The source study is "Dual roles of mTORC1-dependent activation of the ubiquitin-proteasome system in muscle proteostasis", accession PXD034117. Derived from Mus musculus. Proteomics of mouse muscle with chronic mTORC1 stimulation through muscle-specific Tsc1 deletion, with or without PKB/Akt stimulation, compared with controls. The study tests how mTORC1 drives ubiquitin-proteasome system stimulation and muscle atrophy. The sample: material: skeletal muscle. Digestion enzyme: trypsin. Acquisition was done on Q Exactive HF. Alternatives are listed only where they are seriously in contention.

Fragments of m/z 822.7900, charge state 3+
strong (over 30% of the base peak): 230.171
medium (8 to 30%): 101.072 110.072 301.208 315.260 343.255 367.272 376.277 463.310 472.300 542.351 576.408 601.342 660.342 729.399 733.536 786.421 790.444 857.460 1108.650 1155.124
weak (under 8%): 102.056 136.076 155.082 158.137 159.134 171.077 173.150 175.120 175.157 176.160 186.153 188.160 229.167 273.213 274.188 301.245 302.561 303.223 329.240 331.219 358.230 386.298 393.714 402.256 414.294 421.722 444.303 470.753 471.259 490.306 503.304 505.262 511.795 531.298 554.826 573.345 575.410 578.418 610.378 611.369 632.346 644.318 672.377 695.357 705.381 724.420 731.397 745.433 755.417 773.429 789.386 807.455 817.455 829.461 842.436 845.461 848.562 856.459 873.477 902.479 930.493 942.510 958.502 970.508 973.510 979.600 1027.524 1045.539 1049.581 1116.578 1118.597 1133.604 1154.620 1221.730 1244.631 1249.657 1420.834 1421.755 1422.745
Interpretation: [TMT6plex]-LEEAGGATSAQVEM[Oxidation]NK[TMT6plex]K[TMT6plex]
Conf.: high, 99%
Calculated mass: 2465.3404 Da | Mass error: +3.1 ppm | Bond coverage: 13 of 16 | Protein's organism: Mus musculus | Observed mass: 2465.348 Da
What each peak is: y1 376.277, y2 733.536, y2^2 367.272, b1 343.255, b2 472.300, b3 601.342, b4 672.377, b5 729.399, b6 786.421, b7 857.460, b8 958.502, b9 1045.539, b10 1116.578, b11 1244.631, b9-H2O 1027.524, a1 315.260, a2 444.303, a3 573.345, a7 829.461, immonium Q 101.072, immonium E 102.056, whole tag 230.171